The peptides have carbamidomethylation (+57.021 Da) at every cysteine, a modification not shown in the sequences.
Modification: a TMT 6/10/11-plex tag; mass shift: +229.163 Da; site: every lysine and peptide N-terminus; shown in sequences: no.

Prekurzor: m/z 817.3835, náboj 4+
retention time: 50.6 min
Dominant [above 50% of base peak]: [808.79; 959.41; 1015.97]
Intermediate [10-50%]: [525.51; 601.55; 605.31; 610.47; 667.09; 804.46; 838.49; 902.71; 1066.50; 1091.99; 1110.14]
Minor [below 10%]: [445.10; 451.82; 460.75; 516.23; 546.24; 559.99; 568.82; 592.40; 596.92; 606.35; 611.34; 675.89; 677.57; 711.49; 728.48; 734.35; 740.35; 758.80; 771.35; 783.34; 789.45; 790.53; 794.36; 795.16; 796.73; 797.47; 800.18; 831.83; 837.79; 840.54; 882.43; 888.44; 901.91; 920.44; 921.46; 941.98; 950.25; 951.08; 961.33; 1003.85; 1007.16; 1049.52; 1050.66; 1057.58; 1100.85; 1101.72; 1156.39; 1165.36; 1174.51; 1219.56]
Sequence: FDIPSMESTLNQSAMMETLYSDPHHR (probable, 90%)
Chemical formula: C137[13C]4H217N36[15N]O46S3; Theoretical neutral mass: 3265.5045 Da; Bond coverage: 9 of 25; Protein: Centrosomal protein of 85 kDa (CEP85, Q6P2H3); Taxon: Homo sapiens; Residues whose order the peaks leave open: F1-I3, P4-S5, S8-L10, A14-D22, P23-R26
Peaks accounted for: [(959.41, "y_16 2+"), (601.55, "y_15 3+"), (605.31, "b_3"), (525.51, "b_7 2+"), (789.45, "b_5"), (771.35, "b_5-H2O"), (920.44, "b_6"), (1174.51, "y_20 2+"), (901.91, "y_15 2+"), (837.79, "y_14 2+"), (1049.52, "b_7"), (606.35, "b_3 iso1"), (794.36, "y_13 2+"), (1050.66, "b_7 iso1"), (921.46, "b_6 iso1"), (790.53, "b_5 iso1"), (1219.56, "b_9-H2O"), (546.24, "y_4")]

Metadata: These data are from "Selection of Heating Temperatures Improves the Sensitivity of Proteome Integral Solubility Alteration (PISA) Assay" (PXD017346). The analysed material came from Homo sapiens. Lysates reduced (TCEP), alkylated (iodoacetamide), SP3 on-bead Lys-C/trypsin digestion, TMT labelling, pooling, high-pH reversed-phase fractionation into 24 fractions; LC-MS/MS with FAIMS on Orbitrap Fusion. Conditions of this sample: material: cell line lysate. Peptides were generated by digestion with trypsin. These are CID spectra acquired on Orbitrap Fusion. Expect fragment mass errors of up to 0.5 m/z.